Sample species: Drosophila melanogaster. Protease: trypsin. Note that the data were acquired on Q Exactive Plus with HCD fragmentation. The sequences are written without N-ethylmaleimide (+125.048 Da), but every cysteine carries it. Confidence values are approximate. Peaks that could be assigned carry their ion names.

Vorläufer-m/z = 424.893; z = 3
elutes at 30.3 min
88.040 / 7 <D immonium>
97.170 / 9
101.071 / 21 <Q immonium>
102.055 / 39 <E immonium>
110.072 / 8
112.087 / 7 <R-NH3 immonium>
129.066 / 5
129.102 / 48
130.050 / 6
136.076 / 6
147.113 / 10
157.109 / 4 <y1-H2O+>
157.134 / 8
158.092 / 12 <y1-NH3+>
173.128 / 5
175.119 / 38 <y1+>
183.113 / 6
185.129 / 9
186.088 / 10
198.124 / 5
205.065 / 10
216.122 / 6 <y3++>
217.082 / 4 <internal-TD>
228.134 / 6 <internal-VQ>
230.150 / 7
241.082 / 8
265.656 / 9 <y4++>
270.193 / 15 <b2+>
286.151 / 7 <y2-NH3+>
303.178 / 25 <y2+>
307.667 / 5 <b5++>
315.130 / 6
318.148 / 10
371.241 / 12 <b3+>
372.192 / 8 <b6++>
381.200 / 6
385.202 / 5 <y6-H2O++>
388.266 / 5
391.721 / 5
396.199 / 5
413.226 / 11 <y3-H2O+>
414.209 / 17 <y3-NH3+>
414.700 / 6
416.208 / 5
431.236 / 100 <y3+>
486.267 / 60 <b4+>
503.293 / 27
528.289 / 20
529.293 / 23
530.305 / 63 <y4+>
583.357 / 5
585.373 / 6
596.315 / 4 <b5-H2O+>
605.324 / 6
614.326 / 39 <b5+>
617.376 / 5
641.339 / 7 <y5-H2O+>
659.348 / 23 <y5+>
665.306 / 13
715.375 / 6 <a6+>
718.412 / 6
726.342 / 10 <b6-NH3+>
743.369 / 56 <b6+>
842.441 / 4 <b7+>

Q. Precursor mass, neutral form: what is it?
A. Subtract 1.00728 from the m/z and multiply the result by 3: 1271.657 Da.

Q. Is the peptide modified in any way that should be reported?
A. No, none to report.

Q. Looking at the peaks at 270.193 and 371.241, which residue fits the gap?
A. The interval measures 101.048 and matches threonine (T), residue mass 101.048.

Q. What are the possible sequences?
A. RLTDQEVQQR 0.99

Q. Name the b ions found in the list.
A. b2, b3, b4, b5, b6 and b7.